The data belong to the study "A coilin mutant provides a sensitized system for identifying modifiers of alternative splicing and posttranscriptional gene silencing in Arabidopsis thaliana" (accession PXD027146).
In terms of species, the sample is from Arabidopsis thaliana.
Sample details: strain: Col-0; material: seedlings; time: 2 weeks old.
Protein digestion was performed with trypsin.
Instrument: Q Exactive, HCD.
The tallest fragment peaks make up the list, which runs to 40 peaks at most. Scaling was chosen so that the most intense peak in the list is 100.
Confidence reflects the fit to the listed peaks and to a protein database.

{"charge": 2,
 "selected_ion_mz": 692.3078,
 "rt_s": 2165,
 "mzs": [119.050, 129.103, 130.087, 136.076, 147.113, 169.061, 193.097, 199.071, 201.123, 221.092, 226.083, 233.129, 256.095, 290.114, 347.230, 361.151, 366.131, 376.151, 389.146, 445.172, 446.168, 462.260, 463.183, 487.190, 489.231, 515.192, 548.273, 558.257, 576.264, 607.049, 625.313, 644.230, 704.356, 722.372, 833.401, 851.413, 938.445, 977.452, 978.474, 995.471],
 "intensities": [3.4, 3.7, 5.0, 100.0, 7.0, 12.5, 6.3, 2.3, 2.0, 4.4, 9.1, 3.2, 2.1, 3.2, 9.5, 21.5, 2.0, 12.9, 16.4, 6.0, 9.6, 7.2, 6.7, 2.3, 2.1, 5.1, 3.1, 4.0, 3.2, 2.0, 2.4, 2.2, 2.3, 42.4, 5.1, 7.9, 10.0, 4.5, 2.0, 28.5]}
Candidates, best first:
1) AN(-17.03)GYGSEPYDSIK (more likely than not)
Measured neutral mass: 1382.601 Da
Ion assignments: y1-H2O at 129.10 | y1-NH3 at 130.09 | imm Y at 136.08 | y1 at 147.11 | b2 at 169.06 | int. GY-CO at 193.10 | int. SI at 201.12 | int. GY at 221.09 | b3 at 226.08 | y3 at 347.23 | a4 at 361.15 | int. YDS at 366.13 | int. PYD at 376.15 | b4 at 389.15 | b5 at 446.17 | y4 at 462.26 | int. PYDS at 463.18 | y9-H2O 2+ at 489.23 | b6-H2O at 515.19 | int. PYDSI at 576.26 | b7-H2O at 644.23 | y6-H2O at 704.36 | y6 at 722.37 | y7-H2O at 833.40 | y7 at 851.41 | y8 at 938.45 | y9-H2O at 977.45 | y9 at 995.47